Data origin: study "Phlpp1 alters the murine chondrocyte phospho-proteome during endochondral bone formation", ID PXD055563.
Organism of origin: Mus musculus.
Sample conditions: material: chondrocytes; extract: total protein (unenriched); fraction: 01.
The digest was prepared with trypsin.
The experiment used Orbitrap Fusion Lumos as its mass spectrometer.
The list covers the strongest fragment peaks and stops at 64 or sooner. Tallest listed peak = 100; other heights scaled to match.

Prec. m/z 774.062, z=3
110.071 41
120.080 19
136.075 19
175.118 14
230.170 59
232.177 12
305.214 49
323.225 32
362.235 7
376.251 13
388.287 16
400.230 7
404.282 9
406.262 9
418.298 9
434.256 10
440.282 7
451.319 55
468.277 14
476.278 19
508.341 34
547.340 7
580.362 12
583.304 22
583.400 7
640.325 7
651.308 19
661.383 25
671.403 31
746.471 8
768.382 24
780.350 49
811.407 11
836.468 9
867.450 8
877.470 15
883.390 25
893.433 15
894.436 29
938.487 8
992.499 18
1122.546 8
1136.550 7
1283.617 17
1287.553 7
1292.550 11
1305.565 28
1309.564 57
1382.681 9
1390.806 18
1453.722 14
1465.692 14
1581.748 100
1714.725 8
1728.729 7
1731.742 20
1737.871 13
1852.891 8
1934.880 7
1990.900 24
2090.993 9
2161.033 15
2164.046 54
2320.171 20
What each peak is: y1 451.319; y2 580.362; y5 992.499; y7 1136.550; y8 1283.617; y9 1382.681; y10 1453.722; y13 1737.871; y14 1852.891; b1 468.277; b2 583.304; b3 640.325; b4 768.382; b5 867.450; b6 938.487; b11 1465.692; a1 440.282; precursor 2320.171; immonium F 120.080; immonium Y 136.075; tag ion 305.214
Peptide candidates:
1. [TMTpro]-YDGQVAVFGSDFQEK[TMTpro] plus a sodium ion in place of a proton (+21.982 Da), site not determined 90%
Protein: Ubiquitin-like modifier-activating enzyme 1 (Uba1, Q02053) | Observed mass: 2319.164 Da